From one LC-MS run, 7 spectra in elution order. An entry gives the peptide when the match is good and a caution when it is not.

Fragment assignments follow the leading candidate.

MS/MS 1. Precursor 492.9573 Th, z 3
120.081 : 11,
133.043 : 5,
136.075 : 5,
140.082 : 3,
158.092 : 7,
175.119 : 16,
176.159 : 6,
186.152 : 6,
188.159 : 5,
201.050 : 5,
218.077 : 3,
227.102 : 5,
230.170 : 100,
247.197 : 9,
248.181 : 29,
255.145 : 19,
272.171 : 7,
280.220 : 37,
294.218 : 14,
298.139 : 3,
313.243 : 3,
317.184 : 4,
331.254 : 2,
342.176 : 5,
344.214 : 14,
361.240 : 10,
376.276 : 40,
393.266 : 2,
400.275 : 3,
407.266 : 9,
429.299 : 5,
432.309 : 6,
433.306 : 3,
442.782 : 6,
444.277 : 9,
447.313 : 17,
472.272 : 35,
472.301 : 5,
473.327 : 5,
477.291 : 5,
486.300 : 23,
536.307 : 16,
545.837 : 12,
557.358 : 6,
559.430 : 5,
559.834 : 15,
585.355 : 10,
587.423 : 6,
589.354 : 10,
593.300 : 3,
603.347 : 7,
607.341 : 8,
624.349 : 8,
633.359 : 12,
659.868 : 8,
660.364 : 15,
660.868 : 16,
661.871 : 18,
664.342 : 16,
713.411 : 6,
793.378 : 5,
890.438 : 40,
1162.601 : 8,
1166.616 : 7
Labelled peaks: y1 +R 175.119, y2 +P 272.171, y5 +SFS 593.300, y6 +A 664.342, y7 +E 793.378, y8 +P 890.438, b1 +[TMT6plex]-K[TMT6plex] 587.423, b1^2 294.218, b3^2 +PE 407.266, b4^2 +A 442.782, b5^2 +S 486.300, b6^2 +F 559.834, b7^2 +S 603.347, y1-NH3 158.092, y2-NH3 255.145, y3-NH3 342.176, b5-H2O^2 477.291, a1 559.430, int. PEA 298.139, imm F 120.081, whole tag 230.170
Proposed peptide: [TMT6plex]-K[TMT6plex]PEASFSPR (confident, 99%)
Modifications: a TMT 6/10/11-plex tag on the N-terminus and a TMT 6/10/11-plex tag on K1
Molecular formula: C61[13C]8H111N15[15N]2O18
Observed mass: 1475.850 Da

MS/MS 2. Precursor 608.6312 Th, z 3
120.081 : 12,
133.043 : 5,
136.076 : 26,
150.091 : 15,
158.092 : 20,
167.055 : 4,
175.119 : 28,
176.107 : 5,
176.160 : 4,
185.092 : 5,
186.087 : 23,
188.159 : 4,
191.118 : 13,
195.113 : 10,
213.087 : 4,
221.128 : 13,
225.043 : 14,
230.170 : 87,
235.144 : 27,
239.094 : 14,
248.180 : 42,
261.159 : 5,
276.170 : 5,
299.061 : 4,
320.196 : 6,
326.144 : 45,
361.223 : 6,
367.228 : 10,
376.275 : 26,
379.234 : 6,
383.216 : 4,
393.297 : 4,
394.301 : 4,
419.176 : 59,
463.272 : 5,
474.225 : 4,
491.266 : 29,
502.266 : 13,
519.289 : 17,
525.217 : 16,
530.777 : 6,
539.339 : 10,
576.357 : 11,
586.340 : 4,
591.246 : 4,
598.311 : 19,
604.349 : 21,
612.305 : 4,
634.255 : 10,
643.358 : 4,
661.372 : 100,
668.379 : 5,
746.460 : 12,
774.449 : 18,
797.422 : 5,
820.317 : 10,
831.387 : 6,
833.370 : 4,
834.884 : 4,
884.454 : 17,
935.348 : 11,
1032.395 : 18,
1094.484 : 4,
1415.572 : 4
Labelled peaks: y1 +R 175.119, y4^2 +C[Carbamidomethyl]C[Carbamidomethyl]R 326.144, y6^2 +AD 419.176, y8^2 +PD 525.217, b3 +[TMT6plex]-SSS 491.266, b4 +L 604.349, b5 +G 661.372, b6 +I 774.449, y1-NH3 158.092, y3-NH3 474.225, y4-NH3 634.255, y6-NH3 820.317, y7-NH3 935.348, y8-NH3 1032.395, b4-H2O 586.340, b5-H2O 643.358, a3 463.272, a4 576.357, a6 746.460, int. PD-CO 185.092, int. PD 213.087, imm C(cam) 133.043, whole tag 230.170
Proposed peptide: [TMT6plex]-SSSLGIPDADC[Carbamidomethyl]C[Carbamidomethyl]RR selected as M+1 (confident, 99%)
Modifications: a TMT 6/10/11-plex tag on the N-terminus, carbamidomethylation on C11 and carbamidomethylation on C12
Molecular formula: C69[13C]4H124N23[15N]O26S2
Observed mass: 1822.872 Da (M+1 peak)

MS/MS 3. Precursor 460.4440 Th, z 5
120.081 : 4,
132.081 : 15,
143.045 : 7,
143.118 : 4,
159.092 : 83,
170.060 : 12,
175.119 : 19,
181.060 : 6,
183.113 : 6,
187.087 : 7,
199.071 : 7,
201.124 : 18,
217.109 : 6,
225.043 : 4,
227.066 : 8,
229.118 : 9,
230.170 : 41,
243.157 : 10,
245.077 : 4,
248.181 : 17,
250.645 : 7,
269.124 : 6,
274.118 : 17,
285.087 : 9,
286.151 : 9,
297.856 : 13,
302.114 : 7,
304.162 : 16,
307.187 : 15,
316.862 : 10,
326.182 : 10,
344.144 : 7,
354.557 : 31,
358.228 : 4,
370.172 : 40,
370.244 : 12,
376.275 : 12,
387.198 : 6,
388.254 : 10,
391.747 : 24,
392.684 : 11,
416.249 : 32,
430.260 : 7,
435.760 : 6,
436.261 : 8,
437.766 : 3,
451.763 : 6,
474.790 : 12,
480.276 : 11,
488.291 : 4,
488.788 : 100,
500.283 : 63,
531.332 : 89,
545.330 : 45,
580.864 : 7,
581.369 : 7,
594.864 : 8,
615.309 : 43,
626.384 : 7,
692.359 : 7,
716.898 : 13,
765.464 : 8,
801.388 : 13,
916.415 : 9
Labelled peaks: y1 +R 175.119, y2 +E 304.162, b1 +[TMT6plex]-W 416.249, b3 +PI 626.384, b4^2 +R 391.747, b5^3 +H 307.187, b6^2 +G 488.788, b7^2 +I 545.330, b8^2 +V 594.864, b10^2 +ED 716.898, y2-H2O 286.151, y3-CH4SO 387.198, y4-CH4SO 500.283, y5-CH4SO 615.309, y6-CH4SO 801.388, y7-CH4SO 916.415, b4-NH3 765.464, b5-NH3^2 451.763, b6-NH3^2 480.276, a1 388.254, int. VED 344.144, imm W 159.092, whole tag 230.170
Proposed peptide: [TMT6plex]-WPIRHGIVEDWDLM[Oxidation]ER selected as M+1 (leaning, 75%); alternatively [TMT6plex]-WPIRHGIVEDW[Oxidation]DLMER selected as M+1 (doubtful, 15%)
Positional isomers that this scan does not fully resolve.
Observed mass: 2297.184 Da (M+1 peak)

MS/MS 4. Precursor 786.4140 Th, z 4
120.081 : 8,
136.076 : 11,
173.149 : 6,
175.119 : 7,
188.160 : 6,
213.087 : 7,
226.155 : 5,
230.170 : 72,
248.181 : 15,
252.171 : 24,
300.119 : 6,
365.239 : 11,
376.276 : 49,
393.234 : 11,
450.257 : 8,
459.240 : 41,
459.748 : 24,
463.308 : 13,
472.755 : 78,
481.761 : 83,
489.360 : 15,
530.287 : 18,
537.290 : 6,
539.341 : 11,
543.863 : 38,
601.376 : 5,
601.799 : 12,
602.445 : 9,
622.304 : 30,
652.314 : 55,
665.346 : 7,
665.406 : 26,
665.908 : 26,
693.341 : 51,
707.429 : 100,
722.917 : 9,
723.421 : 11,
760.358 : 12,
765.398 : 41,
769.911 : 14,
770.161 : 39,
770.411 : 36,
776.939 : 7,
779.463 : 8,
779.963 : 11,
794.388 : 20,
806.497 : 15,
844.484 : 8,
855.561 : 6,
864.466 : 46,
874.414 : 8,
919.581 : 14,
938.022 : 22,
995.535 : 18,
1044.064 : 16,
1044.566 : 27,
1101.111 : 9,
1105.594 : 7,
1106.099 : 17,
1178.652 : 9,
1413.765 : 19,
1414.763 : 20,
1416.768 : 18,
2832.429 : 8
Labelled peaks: y1 +K[TMT6plex] 376.276, y2 +I 489.360, y3 +I 602.445, y7^2 543.863, y8^2 +D 601.376, y9^2 +Q 665.406, y10^2 +D 722.917, y11^2 +I 779.463, y14^2 +STE 938.022, y15^2 +D 995.535, y16^2 +P 1044.064, b2 +[TMT6plex]-ND 459.240, b3 +Y 622.304, b4 +A 693.341, b5 +T 794.388, y5-NH3 855.561, a4 665.346, precursor-CH4SO^4 769.911, int. PDS 300.119, imm Y 136.076, whole tag 230.170, y9^2+i 665.908, y10^2+i 723.421, precursor-CH4SO^4+i 770.161, precursor-CH4SO^4+2i 770.411, y11^2+i 779.963, y16^2+i 1044.566
Proposed peptide: [TMT6plex]-NDYATM[Oxidation]LPDSTEIDQDTINRIIK[TMT6plex] selected as M+2 (confident, 99%)
Modifications: a TMT 6/10/11-plex tag on the N-terminus, oxidation on M6 and a TMT 6/10/11-plex tag on K23
Molecular formula: C129[13C]8H224N32[15N]2O47S
Observed mass: 3141.627 Da (M+2 peak)

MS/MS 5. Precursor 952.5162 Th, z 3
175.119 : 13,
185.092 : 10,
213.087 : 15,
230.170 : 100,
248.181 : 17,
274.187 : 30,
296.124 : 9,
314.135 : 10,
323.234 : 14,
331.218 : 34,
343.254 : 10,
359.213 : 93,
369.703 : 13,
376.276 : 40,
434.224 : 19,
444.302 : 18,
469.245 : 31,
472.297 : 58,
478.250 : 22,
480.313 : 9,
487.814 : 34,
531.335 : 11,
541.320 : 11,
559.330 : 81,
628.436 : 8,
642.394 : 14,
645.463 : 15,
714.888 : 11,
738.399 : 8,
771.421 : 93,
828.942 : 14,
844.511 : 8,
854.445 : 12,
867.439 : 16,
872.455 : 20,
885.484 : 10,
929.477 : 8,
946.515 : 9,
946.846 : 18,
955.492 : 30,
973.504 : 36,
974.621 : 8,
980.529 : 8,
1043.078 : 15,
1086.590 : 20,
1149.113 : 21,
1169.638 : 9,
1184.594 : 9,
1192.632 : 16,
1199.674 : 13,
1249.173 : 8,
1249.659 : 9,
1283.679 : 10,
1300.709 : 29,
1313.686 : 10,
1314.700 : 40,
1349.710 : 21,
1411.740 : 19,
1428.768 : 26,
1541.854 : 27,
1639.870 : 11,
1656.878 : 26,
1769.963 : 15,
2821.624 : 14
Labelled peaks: y1 +K[TMT6plex] 376.276, y3 +LR 645.463, y3^2 323.234, y6 +ISE 974.621, y6^2 487.814, y9 +NN[Ammonia-loss]D 1300.709, y10 +Q 1428.768, y10^2 714.888, y11 +L 1541.854, y12 +D 1656.878, y12^2 828.942, y13 +L 1769.963, y13^2 885.484, y16^2 +TTL 1043.078, y18^2 +PD 1149.113, y19^2 +S 1192.632, y20^2 +I 1249.173, b1 +[TMT6plex]-E 359.213, b2 +I 472.297, b3 +S 559.330, b6 +PDT 872.455, b7 +T 973.504, b8 +L 1086.590, b9 +L 1199.674, b10 +D 1314.700, y3-NH3 628.436, y5-NH3 844.511, y8-NH3 1169.638, y9-NH3 1283.679, y10-NH3 1411.740, b3-H2O 541.320, b6-H2O 854.445, b7-H2O 955.492, a1 331.218, a2 444.302, a3 531.335, precursor-H2O^3 946.515, precursor-NH3^3 946.846, int. SP 185.092, int. PD 213.087, int. PDT-H2O 296.124, int. PDT 314.135, whole tag 230.170
Proposed peptide: [TMT6plex]-EISPDTTLLDLQNN[Ammonia-loss]DISELRK[TMT6plex] (leaning, 70%)
Observed mass: 2854.527 Da

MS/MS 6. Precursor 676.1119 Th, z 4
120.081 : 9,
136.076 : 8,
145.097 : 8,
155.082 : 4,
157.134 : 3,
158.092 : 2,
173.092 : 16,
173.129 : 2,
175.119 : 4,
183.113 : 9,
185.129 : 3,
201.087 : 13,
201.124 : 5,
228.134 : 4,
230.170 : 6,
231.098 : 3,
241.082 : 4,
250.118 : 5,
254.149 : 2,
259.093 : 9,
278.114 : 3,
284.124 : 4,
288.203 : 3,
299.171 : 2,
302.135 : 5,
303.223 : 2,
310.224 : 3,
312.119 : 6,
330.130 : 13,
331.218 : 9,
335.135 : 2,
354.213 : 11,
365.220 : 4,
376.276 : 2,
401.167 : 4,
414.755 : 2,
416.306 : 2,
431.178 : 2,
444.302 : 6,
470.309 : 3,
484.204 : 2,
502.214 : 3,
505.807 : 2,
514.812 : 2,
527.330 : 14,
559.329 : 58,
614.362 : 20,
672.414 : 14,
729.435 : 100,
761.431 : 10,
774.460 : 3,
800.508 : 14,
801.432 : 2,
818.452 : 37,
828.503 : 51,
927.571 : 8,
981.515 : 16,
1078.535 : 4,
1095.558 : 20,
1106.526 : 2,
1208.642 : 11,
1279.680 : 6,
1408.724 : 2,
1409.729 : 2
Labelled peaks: y1 +R 175.119, y2 +L 288.203, b1 +[TMT6plex]-T 331.218, b2 +I 444.302, b3 +D 559.329, b4 +I 672.414, b5 +G 729.435, b6 +V 828.503, b7 +V 927.571, y1-NH3 158.092, y4-CH4SO 470.309, y5-CH4SO 527.330, y6-CH4SO 614.362, y7-CH4SO 761.431, y8-CH4SO 818.452, y9-CH4SO 981.515, y10-CH4SO 1095.558, y11-CH4SO 1208.642, y12-CH4SO 1279.680, y13-CH4SO 1408.724, a1 303.223, a2 416.306, a6 800.508, int. TA-CO 145.097, int. TA-H2O 155.082, int. AL-CO 157.134, int. TA 173.092, int. VT-CO 173.129, int. VT-H2O 183.113, int. AL 185.129, int. AE 201.087, int. VT 201.124, int. LN 228.134, int. EE-CO 231.098, int. EE-H2O 241.082, int. NY-CO 250.118, int. EE 259.093, int. NY 278.114, int. TAE-H2O 284.124, int. ALN 299.171, int. TAE 302.135, int. AEE-H2O 312.119, int. AEE 330.130, int. NYG 335.135, int. AEEA 401.167, int. TAEE 431.178, imm F 120.081, imm Y 136.076, whole tag 230.170, y13-CH4SO+i 1409.729
Proposed peptide: [TMT6plex]-TIDIGVVTAEEALNYGFSGVM[Oxidation]LR selected as M+1 (fairly confident, 90%)
Modifications: a TMT 6/10/11-plex tag on the N-terminus and oxidation on M21
Molecular formula: C117[13C]4H195N28[15N]O38S
Observed mass: 2700.418 Da (M+1 peak)

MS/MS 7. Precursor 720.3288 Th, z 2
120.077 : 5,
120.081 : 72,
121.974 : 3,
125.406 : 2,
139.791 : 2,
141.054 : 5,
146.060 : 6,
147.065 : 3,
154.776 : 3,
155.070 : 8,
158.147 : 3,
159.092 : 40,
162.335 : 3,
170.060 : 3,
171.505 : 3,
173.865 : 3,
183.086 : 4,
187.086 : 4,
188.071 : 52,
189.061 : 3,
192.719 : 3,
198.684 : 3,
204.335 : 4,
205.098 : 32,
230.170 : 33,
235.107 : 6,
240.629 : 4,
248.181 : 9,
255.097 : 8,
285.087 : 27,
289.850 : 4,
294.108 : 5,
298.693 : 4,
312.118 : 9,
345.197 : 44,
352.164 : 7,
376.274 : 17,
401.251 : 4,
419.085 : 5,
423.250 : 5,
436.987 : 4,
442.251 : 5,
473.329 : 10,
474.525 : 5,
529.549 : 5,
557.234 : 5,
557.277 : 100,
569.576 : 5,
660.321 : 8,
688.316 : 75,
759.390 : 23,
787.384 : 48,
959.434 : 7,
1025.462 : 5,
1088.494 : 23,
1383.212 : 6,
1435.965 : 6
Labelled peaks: y1 +W 205.098, y2 +F 352.164, b1 +[TMT6plex]-D 345.197, b2 +P 442.251, b3 +D 557.277, b4 +M 688.316, b5 +V 787.384, b7 +WD 1088.494, y1-H2O 187.086, a4 660.321, a5 759.390, imm F 120.081, imm W 159.092, whole tag 230.170
Proposed peptide: [TMT6plex]-DPDMVWDFW (confident, 99%)
Modifications: a TMT 6/10/11-plex tag on the N-terminus
Molecular formula: C66[13C]4H91N12[15N]O18S
Observed mass: 1438.643 Da

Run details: Sample organism: Homo sapiens. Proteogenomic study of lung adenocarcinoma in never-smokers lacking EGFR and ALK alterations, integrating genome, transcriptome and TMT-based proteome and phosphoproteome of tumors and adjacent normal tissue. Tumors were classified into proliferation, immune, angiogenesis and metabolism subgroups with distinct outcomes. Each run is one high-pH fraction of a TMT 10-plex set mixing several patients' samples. Recorded for this sample: material: lung tissue; clinical group: never-smoker lung adenocarcinoma without EGFR or ALK alteration; extract: tryptic peptides, high-pH reversed-phase fraction, global proteome; fraction: 9. The proteins were cleaved with trypsin. Instrument: Q Exactive; fragmentation: HCD.